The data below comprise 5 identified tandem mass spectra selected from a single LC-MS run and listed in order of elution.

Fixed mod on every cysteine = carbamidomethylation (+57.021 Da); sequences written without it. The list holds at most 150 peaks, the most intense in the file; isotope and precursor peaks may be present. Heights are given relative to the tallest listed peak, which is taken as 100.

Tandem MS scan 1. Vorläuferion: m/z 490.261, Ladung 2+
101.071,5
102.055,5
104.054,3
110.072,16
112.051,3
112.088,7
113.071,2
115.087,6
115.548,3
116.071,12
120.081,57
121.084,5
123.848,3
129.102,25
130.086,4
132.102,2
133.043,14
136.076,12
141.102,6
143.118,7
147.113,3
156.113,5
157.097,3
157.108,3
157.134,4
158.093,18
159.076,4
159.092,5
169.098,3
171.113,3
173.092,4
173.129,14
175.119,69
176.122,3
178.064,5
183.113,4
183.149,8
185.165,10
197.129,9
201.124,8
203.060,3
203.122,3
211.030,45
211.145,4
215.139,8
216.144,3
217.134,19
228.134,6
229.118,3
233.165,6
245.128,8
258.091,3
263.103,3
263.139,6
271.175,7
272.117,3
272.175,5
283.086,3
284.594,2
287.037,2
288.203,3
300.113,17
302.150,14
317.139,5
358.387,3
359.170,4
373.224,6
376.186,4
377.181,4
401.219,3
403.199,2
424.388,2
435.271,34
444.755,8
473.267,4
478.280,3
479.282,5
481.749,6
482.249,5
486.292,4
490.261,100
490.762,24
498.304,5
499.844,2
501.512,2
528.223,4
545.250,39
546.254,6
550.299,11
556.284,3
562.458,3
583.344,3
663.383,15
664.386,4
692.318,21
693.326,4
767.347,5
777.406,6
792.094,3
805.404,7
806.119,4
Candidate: CRLDFLR (98%)
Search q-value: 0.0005 | Precursor neutral mass: 978.507 Da
Peak assignments:
490.261 prec++
175.119 y1+
120.081 immonium F
545.250 b4+
435.271 y3+
490.762 prec++ 13C
692.318 b5+
158.093 y1-NH3+
300.113 b2-NH3+
663.383 y5+
133.043 a1+
550.299 y4+
201.124 int LD-CO
805.404 b6+
112.088 immonium R-NH3
271.175 y2-NH3+
546.254 b4+ 13C
481.749 prec-NH3++
777.406 a6+
317.139 b2+
121.084 immonium F 13C
482.249 prec-NH3++ 13C
664.386 y5+ 13C
528.223 b4-NH3+
376.186 int LDF
693.326 b5+ 13C
157.108 y1-H2O+
229.118 int LD
176.122 y1+ 13C
288.203 y2+
263.103 int DF

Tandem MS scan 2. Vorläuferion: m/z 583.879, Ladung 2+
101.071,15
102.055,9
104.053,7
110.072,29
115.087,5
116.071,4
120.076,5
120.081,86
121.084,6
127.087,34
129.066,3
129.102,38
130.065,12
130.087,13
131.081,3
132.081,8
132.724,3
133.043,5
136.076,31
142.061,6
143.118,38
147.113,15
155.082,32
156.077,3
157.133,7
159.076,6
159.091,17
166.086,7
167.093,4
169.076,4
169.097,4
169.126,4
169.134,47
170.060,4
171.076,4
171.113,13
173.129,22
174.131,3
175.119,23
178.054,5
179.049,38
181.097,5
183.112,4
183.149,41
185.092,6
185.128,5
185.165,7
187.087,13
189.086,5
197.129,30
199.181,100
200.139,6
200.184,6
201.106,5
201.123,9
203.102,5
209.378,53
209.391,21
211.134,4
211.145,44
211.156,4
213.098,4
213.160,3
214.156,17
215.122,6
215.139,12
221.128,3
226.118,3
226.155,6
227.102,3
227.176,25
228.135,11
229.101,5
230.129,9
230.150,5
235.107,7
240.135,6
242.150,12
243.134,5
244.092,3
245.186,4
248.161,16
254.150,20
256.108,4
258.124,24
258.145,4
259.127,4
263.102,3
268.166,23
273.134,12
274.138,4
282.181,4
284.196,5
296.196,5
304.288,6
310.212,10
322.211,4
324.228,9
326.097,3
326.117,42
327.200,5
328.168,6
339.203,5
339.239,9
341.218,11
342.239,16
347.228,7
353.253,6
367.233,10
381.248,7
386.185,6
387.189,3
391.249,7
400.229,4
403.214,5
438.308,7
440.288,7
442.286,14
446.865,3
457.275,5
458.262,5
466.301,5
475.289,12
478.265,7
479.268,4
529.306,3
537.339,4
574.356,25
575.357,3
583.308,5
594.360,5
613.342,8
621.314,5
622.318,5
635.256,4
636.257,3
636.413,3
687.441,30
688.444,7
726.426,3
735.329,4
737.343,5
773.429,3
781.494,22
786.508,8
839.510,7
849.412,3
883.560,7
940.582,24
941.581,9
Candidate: LLGPVLVQVTK (99%)
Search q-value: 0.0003 | Precursor neutral mass: 1165.743 Da
Peak assignments:
199.181 a2+
129.102 y1-H2O+
687.441 y6+
574.356 y5+
227.176 b2+
940.582 y9+
268.166 int LGP
254.150 int GPV
248.161 y2+
147.113 y1+
101.071 immonium Q
442.286 y8++
130.087 y1-NH3+
475.289 y4+
341.218 int LVQ
367.233 int LGPV
310.212 int PVL
941.581 y9+ 13C
786.508 y7+
883.560 y8+
347.228 y3+
381.248 b4+
440.288 int VLVQ
688.444 y6+ 13C
353.253 a4+
200.184 a2+ 13C
284.196 b3+
458.262 y4-NH3+
327.200 int VQV
230.150 y2-H2O+
457.275 y4-H2O+
537.339 int PVLVQ
575.357 y5+ 13C

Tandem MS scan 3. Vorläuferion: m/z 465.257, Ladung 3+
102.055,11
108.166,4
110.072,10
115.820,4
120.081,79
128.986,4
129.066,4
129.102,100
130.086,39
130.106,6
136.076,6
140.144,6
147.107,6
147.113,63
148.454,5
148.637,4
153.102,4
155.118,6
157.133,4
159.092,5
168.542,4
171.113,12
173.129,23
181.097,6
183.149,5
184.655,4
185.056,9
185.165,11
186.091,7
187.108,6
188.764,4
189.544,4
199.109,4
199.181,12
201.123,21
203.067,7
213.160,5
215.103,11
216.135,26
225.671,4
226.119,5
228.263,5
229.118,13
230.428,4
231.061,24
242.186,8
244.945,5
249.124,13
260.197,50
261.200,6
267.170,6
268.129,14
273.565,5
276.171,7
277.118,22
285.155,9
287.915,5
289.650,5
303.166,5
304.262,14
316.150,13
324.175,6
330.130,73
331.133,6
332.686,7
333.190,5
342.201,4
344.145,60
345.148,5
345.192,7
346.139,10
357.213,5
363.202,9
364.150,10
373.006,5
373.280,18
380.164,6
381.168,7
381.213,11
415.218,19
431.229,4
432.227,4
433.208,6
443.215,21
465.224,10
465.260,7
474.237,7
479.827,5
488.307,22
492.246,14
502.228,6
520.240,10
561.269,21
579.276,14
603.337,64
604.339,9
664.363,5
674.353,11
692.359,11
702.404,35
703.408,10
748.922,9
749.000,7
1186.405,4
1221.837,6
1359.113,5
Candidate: SKFESLVDDLIK (99%)
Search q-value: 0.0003 | Precursor neutral mass: 1392.749 Da
Peak assignments:
129.102 y1-H2O+
120.081 immonium F
330.130 int VDD
603.337 y5+
147.113 y1+
344.145 int DDL
260.197 y2+
130.086 y1-NH3+
702.404 y6+
216.135 b2+
488.307 y4+
443.215 int LVDD
561.269 b5-H2O+
415.218 int SLVD
373.280 y3+
492.246 b4+
579.276 b5+
674.353 b6-H2O+
102.055 immonium E
692.359 b6+
364.150 int FES
346.139 int FES-H2O
703.408 y6+ 13C
363.202 b3+
604.339 y5+ 13C
242.186 y2-H2O+
465.260 prec+++
474.237 b4-H2O+
345.192 b3-H2O+
331.133 int VDD 13C
261.200 y2+ 13C
130.106 y1-H2O+ 13C
664.363 a6+
345.148 int DDL 13C
342.201 int DLI
199.109 b2-NH3+

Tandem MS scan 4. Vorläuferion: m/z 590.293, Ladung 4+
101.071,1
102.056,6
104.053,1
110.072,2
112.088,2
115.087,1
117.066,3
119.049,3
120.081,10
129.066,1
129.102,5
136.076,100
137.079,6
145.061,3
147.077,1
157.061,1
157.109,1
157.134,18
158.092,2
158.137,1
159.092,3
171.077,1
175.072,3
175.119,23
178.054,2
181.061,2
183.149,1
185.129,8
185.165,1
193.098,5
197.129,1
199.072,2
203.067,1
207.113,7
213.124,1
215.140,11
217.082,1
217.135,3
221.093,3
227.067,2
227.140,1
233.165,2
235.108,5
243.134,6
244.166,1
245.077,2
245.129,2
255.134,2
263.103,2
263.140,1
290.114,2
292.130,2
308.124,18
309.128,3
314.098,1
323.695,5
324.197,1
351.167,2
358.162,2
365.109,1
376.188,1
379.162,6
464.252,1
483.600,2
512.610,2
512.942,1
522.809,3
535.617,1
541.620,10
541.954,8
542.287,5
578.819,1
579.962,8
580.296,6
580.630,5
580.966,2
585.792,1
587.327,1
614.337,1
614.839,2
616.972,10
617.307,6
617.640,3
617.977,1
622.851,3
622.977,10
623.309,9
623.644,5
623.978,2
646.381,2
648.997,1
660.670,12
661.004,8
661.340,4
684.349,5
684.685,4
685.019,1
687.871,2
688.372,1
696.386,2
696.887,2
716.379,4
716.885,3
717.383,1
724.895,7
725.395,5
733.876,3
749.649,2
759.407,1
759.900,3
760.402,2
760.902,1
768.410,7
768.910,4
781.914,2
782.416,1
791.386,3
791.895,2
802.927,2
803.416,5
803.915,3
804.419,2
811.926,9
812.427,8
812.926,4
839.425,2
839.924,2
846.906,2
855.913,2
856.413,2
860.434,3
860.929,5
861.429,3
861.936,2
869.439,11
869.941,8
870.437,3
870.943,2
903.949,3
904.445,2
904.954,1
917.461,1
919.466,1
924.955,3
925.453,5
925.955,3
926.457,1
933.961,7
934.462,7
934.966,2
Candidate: SGYALEDSSGFAERLEAMLRR (99%)
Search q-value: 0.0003 | Precursor neutral mass: 2357.143 Da
Peak assignments:
136.076 immonium Y
175.119 y1+
157.134 int AL-CO
308.124 b3+
660.670 y17+++
215.140 int LE-CO
869.439 y15++
541.620 y14+++
622.977 y16+++
120.081 immonium F
623.309 y16+++ 13C
811.926 y14++
185.129 int AL
812.427 y14++ 13C
541.954 y14+++ 13C
661.004 y17+++ 13C
579.962 y15+++
869.941 y15++ 13C
724.895 y12++
933.961 y16++
934.462 y16++ 13C
207.113 int YA-CO
768.410 y13++
137.079 immonium Y 13C
379.162 b4+
580.296 y15+++ 13C
243.134 int LE
102.056 immonium E
193.098 int GY-CO
323.695 y5++
860.929 y15-NH3++
803.416 y14-NH3++
542.287 y14+++ 13C2
623.644 y16+++ 13C2
580.630 y15+++ 13C2
684.349 y18+++
725.395 y12++ 13C
235.108 int YA
925.453 y16-NH3++
768.910 y13++ 13C
812.926 y14++ 13C2
661.340 y17+++ 13C2
684.685 y18+++ 13C
716.379 y12-NH3++
870.437 y15++ 13C2
924.955 y16-H2O++
925.955 y16-NH3++ 13C
803.915 y14-NH3++ 13C
221.093 int GY
145.061 b2+
861.429 y15-NH3++ 13C
622.851 y10++
522.809 y8++
860.434 y15-H2O++
117.066 a2+
309.128 b3+ 13C
759.900 y13-NH3++
716.885 y12-NH3++ 13C
175.072 int SS
623.978 y16+++ 13C3
760.402 y13-NH3++ 13C
512.610 y13+++
227.067 int ED-H2O
245.077 int ED
292.130 int GYA
804.419 y14-NH3++ 13C2
861.936 y15-NH3++ 13C2
351.167 a4+
483.600 y12+++
646.381 y5+
358.162 int LED
934.966 y16++ 13C2
696.887 y11++ 13C
580.966 y15+++ 13C3
158.092 y1-NH3+
290.114 b3-H2O+
870.943 y15++ 13C3
112.088 immonium R-NH3
802.927 y14-H2O++
687.871 y11-NH3++
696.386 y11++
512.942 y13+++ 13C
217.082 int ED-CO
324.197 y5++ 13C
759.407 y13-H2O++
147.077 int SS-CO
158.137 int AL-CO 13C
688.372 y11-NH3++ 13C
614.337 y10-NH3++
157.109 y1-H2O+
587.327 y9++
157.061 int SS-H2O
203.067 int DS
717.383 y12-NH3++ 13C2
926.457 y16-NH3++ 13C2
760.902 y13-NH3++ 13C2
685.019 y18+++ 13C2
578.819 y9-NH3++
585.792 prec-H2O++++
104.053 immonium M

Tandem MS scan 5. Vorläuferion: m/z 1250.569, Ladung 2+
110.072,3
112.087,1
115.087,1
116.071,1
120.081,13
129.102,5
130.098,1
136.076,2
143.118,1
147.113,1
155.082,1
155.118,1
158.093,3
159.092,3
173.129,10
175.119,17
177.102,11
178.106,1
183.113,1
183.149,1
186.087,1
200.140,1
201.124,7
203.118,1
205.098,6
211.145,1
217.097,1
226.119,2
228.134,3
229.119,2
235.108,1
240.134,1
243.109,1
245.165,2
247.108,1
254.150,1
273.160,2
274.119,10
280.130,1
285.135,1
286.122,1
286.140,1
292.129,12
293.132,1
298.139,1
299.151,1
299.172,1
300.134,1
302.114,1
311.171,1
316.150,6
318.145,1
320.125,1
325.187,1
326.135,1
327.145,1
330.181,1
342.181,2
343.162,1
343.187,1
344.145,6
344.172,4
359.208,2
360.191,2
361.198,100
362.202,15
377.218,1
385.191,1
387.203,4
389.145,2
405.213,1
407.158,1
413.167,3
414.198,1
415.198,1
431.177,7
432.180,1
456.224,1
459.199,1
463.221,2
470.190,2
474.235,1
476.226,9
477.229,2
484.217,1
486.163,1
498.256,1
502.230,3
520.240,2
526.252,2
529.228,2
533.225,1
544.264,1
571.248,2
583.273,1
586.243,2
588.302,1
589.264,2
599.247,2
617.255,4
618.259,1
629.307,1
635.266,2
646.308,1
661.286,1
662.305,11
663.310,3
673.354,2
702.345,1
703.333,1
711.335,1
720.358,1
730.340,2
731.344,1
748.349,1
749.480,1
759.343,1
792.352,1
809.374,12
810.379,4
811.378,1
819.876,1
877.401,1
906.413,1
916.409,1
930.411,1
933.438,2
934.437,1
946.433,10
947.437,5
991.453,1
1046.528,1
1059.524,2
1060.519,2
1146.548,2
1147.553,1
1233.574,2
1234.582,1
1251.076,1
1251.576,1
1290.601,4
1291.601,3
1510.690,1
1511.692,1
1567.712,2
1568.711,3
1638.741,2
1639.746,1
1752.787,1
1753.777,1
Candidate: GFSLDDLNAGGYGSSLHFWDWR (99%)
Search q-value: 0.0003 | Precursor neutral mass: 2499.123 Da
Peak assignments:
361.198 y2+
175.119 y1+
362.202 y2+ 13C
120.081 immonium F
292.129 b3+
809.374 y5+
177.102 a2+
662.305 y4+
173.129 int SL-CO
946.433 y6+
274.119 b3-H2O+
476.226 y3+
431.177 int SLDD
201.124 int SL
205.098 b2+
316.150 int SLD
344.145 int LDD
947.437 y6+ 13C
387.203 b4-H2O+
810.379 y5+ 13C
617.255 b6-H2O+
344.172 y2-NH3+
1290.601 y10+
663.310 y4+ 13C
502.230 b5-H2O+
159.092 immonium W
1291.601 y10+ 13C
110.072 immonium H
228.134 int LN
1568.711 y13+ 13C
158.093 y1-NH3+
1567.712 y13+
635.266 b6+
520.240 b5+
229.119 int LD
1059.524 y7+
1146.548 y8+
477.229 y3+ 13C
586.243 int HFWD
136.076 immonium Y
933.438 b9+
1638.741 y14+
463.221 int FSLD
730.340 b7-H2O+
1233.574 y9+
1060.519 y7+ 13C
1147.553 y8+ 13C
343.162 int DLN
285.135 int HF
405.213 b4+
183.113 int SL-H2O
1510.690 y12+
293.132 b3+ 13C
916.409 b9-NH3+
235.108 int FS
720.358 a7+
731.344 b7-H2O+ 13C
186.087 int NA
1752.787 y15+
748.349 b7+
1639.746 y14+ 13C
343.187 y2-H2O+
459.199 y3-NH3+
1511.692 y12+ 13C
1234.582 y9+ 13C
414.198 int DLNA
298.139 int SLD-H2O
377.218 a4+
432.180 int SLDD 13C
299.172 int LNA
200.140 int LN-CO
243.109 int NAG
811.378 y5+ 13C2
618.259 b6-H2O+ 13C
302.114 int WD
819.876 y14++
112.087 immonium R-NH3
178.106 a2+ 13C
792.352 y5-NH3+
1753.777 y15+ 13C
217.097 int FS-H2O
934.437 b9+ 13C

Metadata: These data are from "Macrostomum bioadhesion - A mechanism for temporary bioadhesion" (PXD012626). Organism of origin: Macrostomum lignano. Conditions of this sample: strain: DV1. Cleavage enzyme: trypsin. Spectra from Q Exactive, fragmentation method HCD.